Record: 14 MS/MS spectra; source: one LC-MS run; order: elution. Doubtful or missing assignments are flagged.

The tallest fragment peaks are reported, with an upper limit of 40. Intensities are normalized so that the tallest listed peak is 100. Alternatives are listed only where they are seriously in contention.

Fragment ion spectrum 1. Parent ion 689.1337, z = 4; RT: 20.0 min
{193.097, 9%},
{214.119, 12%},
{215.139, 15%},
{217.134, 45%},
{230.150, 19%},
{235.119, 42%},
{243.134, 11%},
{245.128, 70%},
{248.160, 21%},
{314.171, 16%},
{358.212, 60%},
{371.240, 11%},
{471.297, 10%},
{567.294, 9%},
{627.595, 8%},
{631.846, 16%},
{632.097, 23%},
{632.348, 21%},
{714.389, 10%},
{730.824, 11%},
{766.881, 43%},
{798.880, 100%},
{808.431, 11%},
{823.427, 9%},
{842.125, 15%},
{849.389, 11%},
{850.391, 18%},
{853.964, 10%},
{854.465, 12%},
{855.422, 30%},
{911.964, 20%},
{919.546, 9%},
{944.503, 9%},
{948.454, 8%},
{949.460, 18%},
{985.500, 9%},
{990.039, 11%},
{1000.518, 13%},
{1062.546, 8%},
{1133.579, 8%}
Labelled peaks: 230.150 is b2; 248.160 is y2; 631.846 is y24(4+); 632.097 is y24(4+) 13C; 632.348 is y24(4+) 13C2; 842.125 is y24(3+); 853.964 is y16(2+); 854.465 is y16(2+) 13C; 919.546 is y9
Proposed sequence: TKPHVNVGTIGHVDH[Carbamidomethyl]GKTTLTAAITK
Probability correct: 10%
Lower-ranked matches: TKPHVNVGTIGH[Carbamidomethyl]VDHGKTTLTAAITK - 10%; TKPHVNVGTIGHVDHGK[Carbamidomethyl]TTLTAAITK - 10%

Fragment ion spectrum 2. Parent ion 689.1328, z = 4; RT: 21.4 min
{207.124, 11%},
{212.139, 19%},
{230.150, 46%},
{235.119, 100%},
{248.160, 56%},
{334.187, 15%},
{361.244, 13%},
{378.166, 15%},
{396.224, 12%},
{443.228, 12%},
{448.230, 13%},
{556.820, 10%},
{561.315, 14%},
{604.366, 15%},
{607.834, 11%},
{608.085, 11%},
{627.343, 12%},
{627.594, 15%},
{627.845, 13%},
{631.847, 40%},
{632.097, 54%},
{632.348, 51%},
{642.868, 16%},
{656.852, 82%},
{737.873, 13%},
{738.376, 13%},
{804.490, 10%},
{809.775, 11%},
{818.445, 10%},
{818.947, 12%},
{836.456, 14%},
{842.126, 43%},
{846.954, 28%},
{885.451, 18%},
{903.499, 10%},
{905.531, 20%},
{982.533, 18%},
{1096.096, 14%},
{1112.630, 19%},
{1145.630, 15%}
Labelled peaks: 212.139 is b2-18; 230.150 is b2; 248.160 is y2; 334.187 is int PHV; 361.244 is y3; 448.230 is int PHVN; 561.315 is int PHVNI; 604.366 is y6; 631.847 is y24(4+); 632.097 is y24(4+) 13C; 632.348 is y24(4+) 13C2; 642.868 is y12(2+); 804.490 is y8; 809.775 is y23(3+); 818.445 is y15(2+); 818.947 is y15(2+) 13C; 842.126 is y24(3+); 846.954 is y16(2+); 903.499 is y17(2+); 905.531 is y9; 982.533 is y19(2+); 1096.096 is y21(2+); 1145.630 is y22(2+)
Proposed sequence: TKPHVNIGTIGHVDHGK[Carbamidomethyl]TSLTAAITK
Probability correct: 30%
Lower-ranked matches: TKPHVNIGTIGHVDH[Carbamidomethyl]GKTSLTAAITK - 30%; TKPHVNIGTIGH[Carbamidomethyl]VDHGKTSLTAAITK - 10%

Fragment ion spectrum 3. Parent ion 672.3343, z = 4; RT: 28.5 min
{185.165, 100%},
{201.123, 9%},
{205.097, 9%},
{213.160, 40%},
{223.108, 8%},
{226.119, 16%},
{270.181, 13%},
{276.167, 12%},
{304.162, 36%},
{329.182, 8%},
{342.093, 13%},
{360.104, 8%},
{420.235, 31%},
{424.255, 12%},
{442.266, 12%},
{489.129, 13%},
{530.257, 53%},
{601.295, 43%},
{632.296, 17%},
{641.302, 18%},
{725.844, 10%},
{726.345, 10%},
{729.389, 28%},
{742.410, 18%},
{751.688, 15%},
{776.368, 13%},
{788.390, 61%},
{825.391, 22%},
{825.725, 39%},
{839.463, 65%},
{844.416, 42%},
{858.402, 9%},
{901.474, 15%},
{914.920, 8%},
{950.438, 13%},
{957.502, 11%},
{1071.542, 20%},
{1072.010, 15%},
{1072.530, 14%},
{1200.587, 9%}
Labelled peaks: 185.165 is a2; 205.097 is int GF; 213.160 is b2; 270.181 is b3; 304.162 is y2; 530.257 is y4; 601.295 is y5; 725.844 is y12(2+); 726.345 is y12(2+) 13C; 729.389 is y6; 776.368 is y13(2+); 825.391 is y21(3+); 825.725 is y21(3+) 13C; 844.416 is y7; 914.920 is y15(2+); 950.438 is y16(2+); 957.502 is y8; 1071.542 is y9; 1200.587 is y10
Proposed sequence: VLGFQGK[Carbamidomethyl]ANYTSYENIDKAPEER
Probability correct: 70%
Lower-ranked matches: none in contention

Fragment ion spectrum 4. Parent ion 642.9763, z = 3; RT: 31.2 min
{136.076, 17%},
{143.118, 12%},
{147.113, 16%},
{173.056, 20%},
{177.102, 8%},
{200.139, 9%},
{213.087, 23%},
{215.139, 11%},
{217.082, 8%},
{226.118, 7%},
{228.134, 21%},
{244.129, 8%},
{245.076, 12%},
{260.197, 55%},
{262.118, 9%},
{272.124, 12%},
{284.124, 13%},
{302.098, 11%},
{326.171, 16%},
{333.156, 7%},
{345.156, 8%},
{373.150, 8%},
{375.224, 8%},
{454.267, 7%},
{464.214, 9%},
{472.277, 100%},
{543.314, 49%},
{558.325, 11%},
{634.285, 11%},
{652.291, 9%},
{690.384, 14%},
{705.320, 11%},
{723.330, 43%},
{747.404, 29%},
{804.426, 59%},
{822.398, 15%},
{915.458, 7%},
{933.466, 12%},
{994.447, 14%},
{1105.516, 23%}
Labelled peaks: 136.076 is Imm-Y; 147.113 is y1; 173.056 is int GD; 213.087 is int PN[Deamidated]; 217.082 is int DE-28; 226.118 is b2-18; 228.134 is int AVG; 244.129 is b2; 245.076 is int DE; 260.197 is y2; 262.118 is int GGF; 272.124 is int VGD; 284.124 is b3-17; 302.098 is int GDE; 326.171 is int PN[Deamidated]L; 333.156 is int GGFA; 375.224 is y3; 454.267 is y4-18; 464.214 is b4; 472.277 is y4; 543.314 is y5; 634.285 is b6-18; 652.291 is b6; 690.384 is y6; 705.320 is b7-18; 723.330 is b7; 747.404 is y7; 804.426 is y8; 822.398 is b8; 915.458 is y9-18; 933.466 is y9; 994.447 is b10; 1105.516 is y11
Proposed sequence: DKGYSTAVGDEGGFAPN[Deamidated]LK
Probability correct: 99%
Lower-ranked matches: none in contention
Matched intensity: 91% | Organism: Acetivibrio thermocellus

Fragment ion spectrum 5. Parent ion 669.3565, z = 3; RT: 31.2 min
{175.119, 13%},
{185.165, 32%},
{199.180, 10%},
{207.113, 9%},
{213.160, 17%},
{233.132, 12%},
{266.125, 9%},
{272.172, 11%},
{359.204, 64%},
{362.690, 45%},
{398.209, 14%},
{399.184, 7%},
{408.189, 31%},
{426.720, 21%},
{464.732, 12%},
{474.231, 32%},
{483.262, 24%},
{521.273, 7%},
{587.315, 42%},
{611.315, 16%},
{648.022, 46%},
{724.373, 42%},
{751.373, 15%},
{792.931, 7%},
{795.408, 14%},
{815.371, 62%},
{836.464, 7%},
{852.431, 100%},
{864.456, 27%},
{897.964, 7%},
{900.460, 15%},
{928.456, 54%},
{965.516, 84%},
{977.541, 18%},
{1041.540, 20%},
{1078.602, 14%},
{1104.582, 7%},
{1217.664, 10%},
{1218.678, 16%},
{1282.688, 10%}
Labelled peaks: 175.119 is y1; 266.125 is int GAH; 272.172 is y2; 359.204 is y3; 362.690 is y6(2+); 398.209 is y7(2+); 426.720 is y8(2+); 474.231 is y4; 483.262 is y9(2+); 587.315 is y5; 724.373 is y6; 795.408 is y7; 852.431 is y8; 965.516 is y9; 1078.602 is y10
Proposed sequence: KPLEEGLC[Carbamidomethyl]IIGAHIDSPR at M+1
Probability correct: 99%
Lower-ranked matches: none in contention
Matched intensity: 53% | Organism: Tepidanaerobacter acetatoxydans

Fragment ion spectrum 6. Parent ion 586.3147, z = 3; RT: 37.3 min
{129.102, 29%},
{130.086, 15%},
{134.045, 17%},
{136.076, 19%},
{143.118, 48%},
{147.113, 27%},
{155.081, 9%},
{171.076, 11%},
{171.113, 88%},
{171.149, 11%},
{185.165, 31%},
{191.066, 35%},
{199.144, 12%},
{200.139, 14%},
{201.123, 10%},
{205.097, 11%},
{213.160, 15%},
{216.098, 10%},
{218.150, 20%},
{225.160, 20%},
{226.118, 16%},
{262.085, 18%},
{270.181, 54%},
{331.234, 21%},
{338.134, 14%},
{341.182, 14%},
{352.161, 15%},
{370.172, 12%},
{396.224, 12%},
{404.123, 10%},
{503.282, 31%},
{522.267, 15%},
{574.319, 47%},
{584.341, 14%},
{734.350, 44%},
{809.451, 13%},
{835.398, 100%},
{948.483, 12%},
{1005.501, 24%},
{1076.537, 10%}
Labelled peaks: 129.102 is y1-18; 130.086 is y1-17; 143.118 is a2; 147.113 is y1; 155.081 is int GP; 171.113 is b2; 185.165 is int VI-28; 200.139 is y2-18; 201.123 is y2-17; 213.160 is int VI; 218.150 is y2; 226.118 is int GPA; 262.085 is int TC[Carbamidomethyl]; 270.181 is b3; 331.234 is y3; 404.123 is int C[Carbamidomethyl]AGD; 503.282 is y5; 574.319 is y6; 584.341 is b7; 734.350 is y7; 809.451 is b10; 835.398 is y8; 948.483 is y9; 1005.501 is y10; 1076.537 is y11
Proposed sequence: VAVIGSGPAGLTC[Carbamidomethyl]AGDLAK
Probability correct: 75%
Lower-ranked matches: none in contention

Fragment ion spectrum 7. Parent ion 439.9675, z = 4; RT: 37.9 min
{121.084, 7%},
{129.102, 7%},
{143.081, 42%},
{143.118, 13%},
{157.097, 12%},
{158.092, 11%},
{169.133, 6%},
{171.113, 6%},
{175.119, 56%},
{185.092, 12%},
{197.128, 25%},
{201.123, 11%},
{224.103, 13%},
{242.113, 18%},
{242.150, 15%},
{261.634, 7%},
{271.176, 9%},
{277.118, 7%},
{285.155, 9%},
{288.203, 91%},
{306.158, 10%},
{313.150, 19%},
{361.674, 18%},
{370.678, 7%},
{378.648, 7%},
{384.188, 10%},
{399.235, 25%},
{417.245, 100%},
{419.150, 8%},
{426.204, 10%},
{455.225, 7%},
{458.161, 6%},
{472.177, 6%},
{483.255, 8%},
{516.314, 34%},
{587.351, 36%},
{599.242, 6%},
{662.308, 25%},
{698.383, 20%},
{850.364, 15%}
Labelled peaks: 143.081 is b2; 143.118 is int AV-28; 157.097 is int PS-28; 158.092 is y1-17; 169.133 is int VP-28; 171.113 is int AV; 175.119 is y1; 185.092 is int PS; 197.128 is int VP; 224.103 is int PSG-18; 242.113 is int PSG; 242.150 is b3; 271.176 is y2-17; 288.203 is y2; 313.150 is int PSGA; 361.674 is y6-18(2+); 370.678 is y6(2+); 399.235 is y3-18; 417.245 is y3; 483.255 is b6; 516.314 is y4; 587.351 is y5
Proposed sequence: AAVPSGASTGAFEAVELR plus an aluminium ion in place of three protons (+23.958 Da), site not determined
Probability correct: 90%
Lower-ranked matches: none in contention

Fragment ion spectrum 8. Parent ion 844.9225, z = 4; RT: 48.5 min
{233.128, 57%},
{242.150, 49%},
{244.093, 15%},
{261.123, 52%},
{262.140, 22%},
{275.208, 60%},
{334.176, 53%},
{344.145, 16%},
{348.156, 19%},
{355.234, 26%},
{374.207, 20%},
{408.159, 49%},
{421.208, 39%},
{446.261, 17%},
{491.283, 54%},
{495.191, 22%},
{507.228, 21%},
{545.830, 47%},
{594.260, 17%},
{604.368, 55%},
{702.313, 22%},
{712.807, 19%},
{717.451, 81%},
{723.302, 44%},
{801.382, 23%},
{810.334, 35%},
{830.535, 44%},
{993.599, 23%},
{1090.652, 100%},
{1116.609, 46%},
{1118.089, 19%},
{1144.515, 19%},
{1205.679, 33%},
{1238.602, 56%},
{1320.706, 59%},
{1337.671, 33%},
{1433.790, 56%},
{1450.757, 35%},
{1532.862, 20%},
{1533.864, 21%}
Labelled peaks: 233.128 is int PY-28; 261.123 is int PY; 275.208 is y2; 334.176 is b3; 344.145 is int IDD; 374.207 is int PYI; 421.208 is b4; 491.283 is y4; 545.830 is y9(2+); 604.368 is y5; 717.451 is y6; 830.535 is y7; 993.599 is y8; 1090.652 is y9; 1205.679 is y10; 1320.706 is y11; 1433.790 is y12; 1532.862 is y13; 1533.864 is y13 13C
Proposed sequence: GYISHYMVTDSEKMEAVIDDPYILITDKK at M+2
Probability correct: 90%
Lower-ranked matches: none in contention
Matched intensity: 59% | Organism: Thermoclostridium stercorarium

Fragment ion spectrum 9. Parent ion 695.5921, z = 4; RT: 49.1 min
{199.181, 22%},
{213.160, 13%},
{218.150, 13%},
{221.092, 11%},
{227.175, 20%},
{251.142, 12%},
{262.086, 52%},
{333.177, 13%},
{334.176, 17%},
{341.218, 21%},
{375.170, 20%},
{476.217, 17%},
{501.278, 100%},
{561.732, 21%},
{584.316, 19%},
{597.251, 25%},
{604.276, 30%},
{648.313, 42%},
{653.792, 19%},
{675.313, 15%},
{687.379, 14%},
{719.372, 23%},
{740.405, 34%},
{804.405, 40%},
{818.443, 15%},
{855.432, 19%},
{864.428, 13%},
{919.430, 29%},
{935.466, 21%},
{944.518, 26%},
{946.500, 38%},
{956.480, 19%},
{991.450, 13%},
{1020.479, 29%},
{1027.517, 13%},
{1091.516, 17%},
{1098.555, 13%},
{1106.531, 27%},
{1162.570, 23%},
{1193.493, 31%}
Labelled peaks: 251.142 is y4(2+); 341.218 is int VVAA; 501.278 is y4; 584.316 is y5-64; 648.313 is y5; 740.405 is y7-64; 804.405 is y7; 855.432 is y8-64; 919.430 is y8; 956.480 is y9-64; 1020.479 is y9; 1027.517 is y10-64; 1091.516 is y10; 1098.555 is y11-64; 1193.493 is b12
Proposed sequence: NMITGAAQM[Dioxidation]DGAILVVAATDGVM[Oxidation]PQTR
Probability correct: 20%
Lower-ranked matches: NM[Dioxidation]ITGAAQMDGAILVVAATDGVM[Oxidation]PQTR - 15%

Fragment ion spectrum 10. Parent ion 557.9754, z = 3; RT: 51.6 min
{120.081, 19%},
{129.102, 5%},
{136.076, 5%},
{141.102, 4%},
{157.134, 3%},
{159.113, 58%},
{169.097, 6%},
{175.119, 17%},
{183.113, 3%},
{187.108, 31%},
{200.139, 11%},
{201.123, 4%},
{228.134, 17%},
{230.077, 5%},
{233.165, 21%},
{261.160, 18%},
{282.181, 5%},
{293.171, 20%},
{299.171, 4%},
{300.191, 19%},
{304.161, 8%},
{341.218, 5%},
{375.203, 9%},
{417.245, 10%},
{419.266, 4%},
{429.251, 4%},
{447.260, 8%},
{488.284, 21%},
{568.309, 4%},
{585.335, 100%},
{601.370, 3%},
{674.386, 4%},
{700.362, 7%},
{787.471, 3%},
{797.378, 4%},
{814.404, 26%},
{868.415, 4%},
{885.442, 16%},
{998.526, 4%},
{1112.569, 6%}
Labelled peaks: 120.081 is Imm-F; 141.102 is int PA-28; 169.097 is int PA; 175.119 is y1; 183.113 is b2-18; 200.139 is int IN-28; 201.123 is b2; 228.134 is int IN; 230.077 is int ND; 233.165 is int FI-28; 261.160 is int FI; 282.181 is b3-18; 293.171 is y5(2+); 299.171 is int NLA; 300.191 is b3; 304.161 is y2; 341.218 is int INL; 375.203 is int FIN; 417.245 is y3; 419.266 is a4; 429.251 is b4-18; 447.260 is b4; 488.284 is y4; 568.309 is y5-17; 585.335 is y5; 674.386 is b6; 700.362 is y6; 787.471 is b7; 797.378 is y7-17; 814.404 is y7; 868.415 is y8-17; 885.442 is y8; 998.526 is y9; 1112.569 is y10
Proposed sequence: TVVFINLANDPAIER
Probability correct: 75%
Lower-ranked matches: none in contention

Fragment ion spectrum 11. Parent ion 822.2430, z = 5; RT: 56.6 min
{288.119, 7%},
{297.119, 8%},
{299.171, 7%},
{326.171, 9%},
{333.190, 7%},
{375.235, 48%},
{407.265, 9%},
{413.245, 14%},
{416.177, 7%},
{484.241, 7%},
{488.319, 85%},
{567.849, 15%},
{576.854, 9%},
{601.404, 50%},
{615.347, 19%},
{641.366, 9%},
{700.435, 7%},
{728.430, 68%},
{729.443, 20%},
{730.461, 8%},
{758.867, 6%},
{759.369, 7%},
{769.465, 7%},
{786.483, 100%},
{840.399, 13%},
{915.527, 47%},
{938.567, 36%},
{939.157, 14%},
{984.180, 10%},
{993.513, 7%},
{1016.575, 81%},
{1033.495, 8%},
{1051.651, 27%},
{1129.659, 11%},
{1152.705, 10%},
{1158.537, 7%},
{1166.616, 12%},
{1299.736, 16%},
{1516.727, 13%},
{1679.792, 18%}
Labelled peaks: none
Proposed sequence: unassigned

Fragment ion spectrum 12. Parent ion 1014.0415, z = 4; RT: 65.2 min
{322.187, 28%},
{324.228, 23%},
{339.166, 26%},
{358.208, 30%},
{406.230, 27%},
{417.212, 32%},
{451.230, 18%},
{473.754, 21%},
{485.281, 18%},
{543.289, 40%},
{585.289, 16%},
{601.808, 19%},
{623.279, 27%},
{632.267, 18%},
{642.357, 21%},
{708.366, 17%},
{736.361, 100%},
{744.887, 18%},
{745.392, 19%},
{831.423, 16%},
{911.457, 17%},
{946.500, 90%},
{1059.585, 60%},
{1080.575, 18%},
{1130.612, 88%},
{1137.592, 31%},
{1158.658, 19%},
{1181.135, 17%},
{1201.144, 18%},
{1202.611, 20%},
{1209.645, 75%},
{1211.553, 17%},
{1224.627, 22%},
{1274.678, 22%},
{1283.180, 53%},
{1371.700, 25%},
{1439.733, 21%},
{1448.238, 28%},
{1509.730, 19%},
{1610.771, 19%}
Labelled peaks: 322.187 is b3; 324.228 is int IPL; 406.230 is y4; 417.212 is b8(2+); 451.230 is b4; 473.754 is b9(2+); 543.289 is y5; 623.279 is b6; 642.357 is y6; 708.366 is a7; 736.361 is b7; 744.887 is b14(2+); 745.392 is b14(2+) 13C; 946.500 is b9; 1059.585 is b10; 1080.575 is y11-17; 1130.612 is y20(2+); 1158.658 is b11; 1181.135 is y21(2+); 1209.645 is y22(2+); 1283.180 is y23(2+); 1439.733 is y26-17(2+); 1448.238 is y26(2+)
Proposed sequence: IAHEN[Deamidated]GIPLIVDNTFGTPYLIRPFEFGADIVVHSATK
Probability correct: 85%
Lower-ranked matches: none in contention
Matched intensity: 71% | Organism: Acetivibrio thermocellus

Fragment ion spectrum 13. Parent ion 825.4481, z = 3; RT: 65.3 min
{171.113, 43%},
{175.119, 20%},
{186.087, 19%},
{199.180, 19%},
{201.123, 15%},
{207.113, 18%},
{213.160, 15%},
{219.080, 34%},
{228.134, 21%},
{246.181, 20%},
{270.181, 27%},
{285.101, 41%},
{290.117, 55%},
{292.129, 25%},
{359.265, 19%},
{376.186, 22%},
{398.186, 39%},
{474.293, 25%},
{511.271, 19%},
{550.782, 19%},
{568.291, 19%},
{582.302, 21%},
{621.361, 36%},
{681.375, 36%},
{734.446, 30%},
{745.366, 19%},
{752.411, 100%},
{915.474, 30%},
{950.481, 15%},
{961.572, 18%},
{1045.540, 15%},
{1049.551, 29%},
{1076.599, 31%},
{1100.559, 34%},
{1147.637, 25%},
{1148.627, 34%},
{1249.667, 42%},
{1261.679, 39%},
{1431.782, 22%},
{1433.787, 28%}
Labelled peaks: 171.113 is int LG; 186.087 is int QG; 213.160 is int LV; 228.134 is int LN; 246.181 is y2; 285.101 is b2; 292.129 is int YQ; 359.265 is y3; 376.186 is int LFD; 398.186 is b3; 474.293 is y4; 511.271 is b4; 550.782 is b10(2+); 568.291 is b5; 621.361 is y5; 681.375 is b6; 734.446 is y6; 752.411 is b7; 915.474 is b8; 961.572 is y8; 1076.599 is y9; 1100.559 is b10; 1147.637 is y10; 1261.679 is y11; 1431.782 is y13
Proposed sequence: M[Oxidation]HLLGLAYQGLNAN[Deamidated]NLLFDLVK
Probability correct: 95%
Lower-ranked matches: none in contention
Matched intensity: 66% | Organism: Methanothermobacter thermautotrophicus

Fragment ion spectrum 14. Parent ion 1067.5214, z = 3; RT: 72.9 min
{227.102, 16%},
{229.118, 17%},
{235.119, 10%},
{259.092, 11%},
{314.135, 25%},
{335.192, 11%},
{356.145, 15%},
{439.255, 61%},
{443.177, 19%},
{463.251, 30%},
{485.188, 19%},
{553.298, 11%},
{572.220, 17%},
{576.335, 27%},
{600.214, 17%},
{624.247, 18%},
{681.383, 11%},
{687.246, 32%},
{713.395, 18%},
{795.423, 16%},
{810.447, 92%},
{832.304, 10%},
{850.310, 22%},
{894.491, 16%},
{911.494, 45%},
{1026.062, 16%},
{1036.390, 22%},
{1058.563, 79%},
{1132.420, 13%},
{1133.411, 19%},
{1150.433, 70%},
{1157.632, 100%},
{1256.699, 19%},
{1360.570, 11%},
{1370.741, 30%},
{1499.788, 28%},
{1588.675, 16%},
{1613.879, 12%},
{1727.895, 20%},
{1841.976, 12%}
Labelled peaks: 314.135 is b3; 335.192 is y3; 356.145 is int PEE; 439.255 is int PLLD; 443.177 is b4; 463.251 is y5; 485.188 is int PEEQ[Deamidated]; 572.220 is b5; 576.335 is y6; 600.214 is int PEEQ[Deamidated]D; 681.383 is int PLLDLE; 687.246 is b6; 713.395 is y7; 810.447 is y8; 911.494 is y9
Proposed sequence: SPEEQ[Deamidated]DFWNPLLDLENVVYTPHLGASTK
Probability correct: 85%
Lower-ranked matches: none in contention
Matched intensity: 42% | Organism: Thermoclostridium stercorarium

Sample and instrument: Experimental condition: organism: SEM1b microbial consortium (Ruminiclostridium thermocellum, Coprothermobacter proteolyticus, Methanothermobacter thermautotrophicus and others); material: cells from culture; medium: spruce cellulose medium; time: 23 h. Protease for the digest: trypsin. Note that the data were acquired on Q Exactive with HCD fragmentation.